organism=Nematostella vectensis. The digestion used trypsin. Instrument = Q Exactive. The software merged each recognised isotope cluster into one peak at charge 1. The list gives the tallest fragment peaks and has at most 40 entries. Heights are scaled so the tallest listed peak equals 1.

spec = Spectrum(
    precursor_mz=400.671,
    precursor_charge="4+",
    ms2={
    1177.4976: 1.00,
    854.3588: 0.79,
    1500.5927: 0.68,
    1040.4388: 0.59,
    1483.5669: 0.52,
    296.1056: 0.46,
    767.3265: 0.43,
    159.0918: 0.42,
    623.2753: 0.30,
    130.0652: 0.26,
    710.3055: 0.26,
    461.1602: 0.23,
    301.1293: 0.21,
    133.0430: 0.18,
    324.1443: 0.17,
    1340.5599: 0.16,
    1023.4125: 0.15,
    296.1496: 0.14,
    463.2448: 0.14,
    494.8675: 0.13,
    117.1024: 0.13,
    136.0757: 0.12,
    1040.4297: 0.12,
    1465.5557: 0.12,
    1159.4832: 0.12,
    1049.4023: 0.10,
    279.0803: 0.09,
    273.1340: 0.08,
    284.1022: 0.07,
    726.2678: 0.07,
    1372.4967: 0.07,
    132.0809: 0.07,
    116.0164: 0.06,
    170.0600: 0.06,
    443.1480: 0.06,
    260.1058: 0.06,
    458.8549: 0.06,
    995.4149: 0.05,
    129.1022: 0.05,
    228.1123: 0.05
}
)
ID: none found